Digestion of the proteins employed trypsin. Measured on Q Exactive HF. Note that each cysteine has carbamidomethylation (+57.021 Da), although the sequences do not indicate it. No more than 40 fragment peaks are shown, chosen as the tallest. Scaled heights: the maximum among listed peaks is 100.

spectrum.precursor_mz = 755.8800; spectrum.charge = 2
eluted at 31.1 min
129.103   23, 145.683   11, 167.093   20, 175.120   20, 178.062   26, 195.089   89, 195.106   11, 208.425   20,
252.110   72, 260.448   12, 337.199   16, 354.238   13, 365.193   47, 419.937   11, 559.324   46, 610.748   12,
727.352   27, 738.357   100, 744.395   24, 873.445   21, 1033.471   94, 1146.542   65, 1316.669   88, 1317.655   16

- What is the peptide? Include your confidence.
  {"GHGLICEGQPVTSR": "90%"}

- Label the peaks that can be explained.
  167.09 (a2+); 175.12 (y1+); 195.09 (b2+); 252.11 (b3+); 337.20 (a4+); 365.19 (b4+); 559.32 (y5+); 727.35 (y13++); 744.40 (y7+); 873.45 (y8+); 1033.47 (y9+); 1146.54 (y10+); 1316.67 (y12+)